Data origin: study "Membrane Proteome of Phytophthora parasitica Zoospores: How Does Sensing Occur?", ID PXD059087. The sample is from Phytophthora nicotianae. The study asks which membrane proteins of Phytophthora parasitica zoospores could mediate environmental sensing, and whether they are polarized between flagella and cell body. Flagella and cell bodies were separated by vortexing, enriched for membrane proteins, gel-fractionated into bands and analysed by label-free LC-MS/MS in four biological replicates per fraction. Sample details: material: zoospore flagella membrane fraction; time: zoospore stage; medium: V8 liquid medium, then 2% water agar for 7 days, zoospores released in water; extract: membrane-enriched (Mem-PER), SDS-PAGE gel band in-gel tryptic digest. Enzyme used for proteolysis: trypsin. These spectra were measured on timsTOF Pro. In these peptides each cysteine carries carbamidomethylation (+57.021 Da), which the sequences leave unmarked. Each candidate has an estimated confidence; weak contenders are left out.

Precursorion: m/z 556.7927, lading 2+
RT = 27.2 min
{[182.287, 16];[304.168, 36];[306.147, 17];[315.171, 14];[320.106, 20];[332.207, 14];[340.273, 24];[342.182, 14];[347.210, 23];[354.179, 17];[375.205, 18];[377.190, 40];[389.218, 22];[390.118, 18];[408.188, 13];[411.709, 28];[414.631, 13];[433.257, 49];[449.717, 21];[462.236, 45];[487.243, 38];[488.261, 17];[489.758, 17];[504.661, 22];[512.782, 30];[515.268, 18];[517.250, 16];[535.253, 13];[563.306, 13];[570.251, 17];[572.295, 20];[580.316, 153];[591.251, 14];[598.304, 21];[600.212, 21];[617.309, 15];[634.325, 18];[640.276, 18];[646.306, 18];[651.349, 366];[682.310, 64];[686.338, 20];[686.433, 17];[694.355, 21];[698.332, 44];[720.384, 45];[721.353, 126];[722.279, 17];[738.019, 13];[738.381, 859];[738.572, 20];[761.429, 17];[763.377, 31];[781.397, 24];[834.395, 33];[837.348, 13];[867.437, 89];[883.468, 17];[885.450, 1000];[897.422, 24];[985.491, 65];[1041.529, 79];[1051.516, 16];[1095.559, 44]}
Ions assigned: y5 at 580.32 | y6 at 651.35 | y7 at 738.38 | y8 at 885.45 | y10 at 1041.53 | b4 at 375.21 | b5 at 462.24 | b8 at 781.40 | y3-NH3 at 315.17 | y6-NH3 at 634.33 | y7-NH3 at 721.35 | y8-H2O at 867.44 | b6-H2O at 515.27 | b8-H2O at 763.38 | a4 at 347.21 | internal GVF at 304.17 | internal FSA at 306.15
Interpretation: AGVFSAFTQGK, 99%
Modifications: none
Elemental formula: C51H77N13O15
Monoisotopic mass: 1111.5662 Da
Precursor error: +4.2 ppm
Share of listed intensity explained: 72%
Precursor neutral mass: 1111.571 Da